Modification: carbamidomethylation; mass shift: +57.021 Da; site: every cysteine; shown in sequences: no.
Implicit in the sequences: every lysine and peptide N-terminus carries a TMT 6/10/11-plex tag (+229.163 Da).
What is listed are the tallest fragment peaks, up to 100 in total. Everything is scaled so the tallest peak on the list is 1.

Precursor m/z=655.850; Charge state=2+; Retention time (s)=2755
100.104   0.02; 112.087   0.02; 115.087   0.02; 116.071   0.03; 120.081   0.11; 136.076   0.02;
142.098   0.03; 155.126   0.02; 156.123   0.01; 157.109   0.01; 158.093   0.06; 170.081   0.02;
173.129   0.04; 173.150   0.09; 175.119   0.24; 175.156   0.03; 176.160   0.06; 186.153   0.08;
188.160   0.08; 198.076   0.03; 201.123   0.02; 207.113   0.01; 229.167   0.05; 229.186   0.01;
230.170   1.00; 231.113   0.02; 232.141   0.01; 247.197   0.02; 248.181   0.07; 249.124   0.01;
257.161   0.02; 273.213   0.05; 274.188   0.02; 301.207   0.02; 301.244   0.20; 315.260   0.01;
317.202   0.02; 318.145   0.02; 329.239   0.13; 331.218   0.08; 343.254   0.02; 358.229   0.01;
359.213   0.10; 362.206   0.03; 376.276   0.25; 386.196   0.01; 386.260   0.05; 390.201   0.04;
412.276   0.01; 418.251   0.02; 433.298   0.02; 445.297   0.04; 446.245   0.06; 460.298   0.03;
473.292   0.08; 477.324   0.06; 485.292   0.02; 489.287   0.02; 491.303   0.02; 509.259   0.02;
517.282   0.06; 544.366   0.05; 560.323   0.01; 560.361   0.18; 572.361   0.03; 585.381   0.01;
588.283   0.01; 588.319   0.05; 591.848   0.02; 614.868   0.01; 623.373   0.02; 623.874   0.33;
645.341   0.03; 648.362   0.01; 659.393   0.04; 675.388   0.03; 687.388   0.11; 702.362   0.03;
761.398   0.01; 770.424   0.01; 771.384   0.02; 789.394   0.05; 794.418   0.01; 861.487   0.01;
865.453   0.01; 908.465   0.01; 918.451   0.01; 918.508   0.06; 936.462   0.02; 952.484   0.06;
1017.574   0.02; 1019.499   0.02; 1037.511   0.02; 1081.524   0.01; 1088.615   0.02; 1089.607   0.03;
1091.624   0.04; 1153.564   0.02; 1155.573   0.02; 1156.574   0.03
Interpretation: ESAAGGSFTVR 0.99
Calculated mass: 1309.6829 Da | Share of listed intensity explained: 42% | Cleavages seen: 10 of 10 | Peptide ends: one end was not made by the enzyme
Peak labels: {"immonium R-17": 112.087, "immonium F": 120.081, "y1-18": 157.109, "y1-17": 158.093, "y1": 175.119, "intact tag": 230.170, "y2-17": 257.161, "y2": 274.188, "a1": 331.218, "b1": 359.213, "a2": 418.251, "b2": 446.245, "a3": 489.287, "b3": 517.282, "a4": 560.323, "b4": 588.319, "b5": 645.341, "b6": 702.362, "a7": 761.398, "b7-18": 771.384, "b7": 789.394, "y8": 794.418, "y9": 865.453, "a8": 908.465, "b8-18": 918.451, "b8": 936.462, "y10": 952.484, "b9-18": 1019.499, "b9": 1037.511}

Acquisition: Sample source (organism): Emiliania huxleyi. enzyme=trypsin. Fragmentation by HCD; spectra measured on Q Exactive HF.